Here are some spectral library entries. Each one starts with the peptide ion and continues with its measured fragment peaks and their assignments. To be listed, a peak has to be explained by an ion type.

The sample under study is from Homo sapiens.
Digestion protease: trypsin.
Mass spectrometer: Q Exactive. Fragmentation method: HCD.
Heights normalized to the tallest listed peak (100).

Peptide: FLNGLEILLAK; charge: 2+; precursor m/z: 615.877
86.0968  68 = imm L/I, 87.0558  3 = imm N
102.0553  2 = imm E, 120.0807  100 = imm F
129.1018  11 = y1-18, 130.0860  8 = y1-17
147.1127  7 = y1, 171.1131  3 = internal GL
172.0715  3 = internal NG, 199.1801  3 = internal IL-28
200.1388  4 = y2-18, 201.1234  5 = y2-17
215.1380  2 = internal LE-28, 218.1497  12 = y2
227.1744  4 = internal IL, 228.1336  3 = internal LN
233.1646  32 = a2, 243.1337  4 = internal LE
261.1592  5 = b2, 285.1548  7 = internal LNG
300.1552  3 = internal GLE, 331.2315  5 = y3
413.2408  4 = internal GLEI, 414.1988  6 = internal NGLE
444.3172  5 = y4, 686.4384  3 = y6
P(correct): 99%

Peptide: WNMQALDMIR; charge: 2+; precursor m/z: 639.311
101.0714  24 = imm Q, 104.0531  32 = imm M
158.0922  12 = y1-17, 159.0913  100 = imm W
175.1187  92 = y1, 271.1763  17 = y2-17
284.1016  34 = b2-17, 288.2028  56 = y2
300.1520  12 = internal ALD, 301.1271  25 = b2
419.2423  34 = y3, 534.2666  17 = y4
647.3528  24 = y5, 718.3898  22 = y6
829.4244  14 = y7-17, 846.4429  11 = y7
977.4832  14 = y8
P(correct): 99%